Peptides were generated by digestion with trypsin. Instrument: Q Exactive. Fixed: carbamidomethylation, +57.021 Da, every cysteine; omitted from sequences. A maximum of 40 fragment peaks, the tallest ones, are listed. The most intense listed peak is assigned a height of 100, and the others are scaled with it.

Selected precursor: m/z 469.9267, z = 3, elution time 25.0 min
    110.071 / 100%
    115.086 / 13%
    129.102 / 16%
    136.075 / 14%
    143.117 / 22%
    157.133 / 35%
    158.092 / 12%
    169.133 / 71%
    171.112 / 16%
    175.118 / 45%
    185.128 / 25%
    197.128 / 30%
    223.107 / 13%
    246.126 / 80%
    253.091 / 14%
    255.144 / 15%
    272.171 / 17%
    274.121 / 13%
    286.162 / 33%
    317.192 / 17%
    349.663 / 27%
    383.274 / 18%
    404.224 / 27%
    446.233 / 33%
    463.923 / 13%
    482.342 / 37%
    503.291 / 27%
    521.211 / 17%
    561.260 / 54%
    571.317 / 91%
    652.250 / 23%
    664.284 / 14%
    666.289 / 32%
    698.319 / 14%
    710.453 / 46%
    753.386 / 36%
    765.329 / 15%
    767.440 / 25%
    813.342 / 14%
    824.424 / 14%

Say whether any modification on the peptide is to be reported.
No.

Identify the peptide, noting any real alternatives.
RILVIDHDEAAR
Estimated probability: 0.99

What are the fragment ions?
110.071 Imm-H, 158.092 y1-17, 175.118 y1, 317.192 y3, 349.663 y6^2+, 383.274 b3, 446.233 y4, 463.923 precursor-18^3+, 482.342 b4, 561.260 y5, 698.319 y6, 710.453 b6, 813.342 y7